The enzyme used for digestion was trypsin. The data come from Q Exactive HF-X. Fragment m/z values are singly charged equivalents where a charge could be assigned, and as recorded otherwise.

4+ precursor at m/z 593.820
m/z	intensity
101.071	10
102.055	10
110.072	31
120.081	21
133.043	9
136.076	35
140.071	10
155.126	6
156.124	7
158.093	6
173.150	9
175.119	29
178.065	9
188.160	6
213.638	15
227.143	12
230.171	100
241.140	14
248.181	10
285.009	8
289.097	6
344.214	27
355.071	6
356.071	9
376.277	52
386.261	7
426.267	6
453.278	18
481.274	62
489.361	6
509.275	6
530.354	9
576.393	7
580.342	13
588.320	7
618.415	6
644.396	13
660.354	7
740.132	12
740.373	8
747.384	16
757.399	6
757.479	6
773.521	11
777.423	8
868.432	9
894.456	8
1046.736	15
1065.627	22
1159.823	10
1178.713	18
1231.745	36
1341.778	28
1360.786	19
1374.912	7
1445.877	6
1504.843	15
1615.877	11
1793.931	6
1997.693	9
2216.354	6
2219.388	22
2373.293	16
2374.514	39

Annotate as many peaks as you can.
175.119 [y(1)], 773.521 [y(4)], 1065.627 [y(6)], 1178.713 [y(7)], 1341.778 [y(8)], 1504.843 [y(9)], 344.214 [b(1)], 481.274 [b(2)], 241.140 [b(2)(2+)], 580.342 [b(3)], 740.373 [b(4)], 868.432 [b(5)], 158.093 [y(1)-NH3], 1615.877 [y(10)-NH3], 453.278 [a(2)], 101.071 [Q immonium], 102.055 [E immonium], 110.072 [H immonium], 133.043 [C(cam) immonium], 136.076 [Y immonium], 230.171 [tag ion]

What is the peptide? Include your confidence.
#1 (tmt)-NHVC(cam)QYYIYELQK(tmt)R | very strong

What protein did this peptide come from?
Structural maintenance of chromosomes protein 4 (SMC4, Q9NTJ3), residues 320 to 333.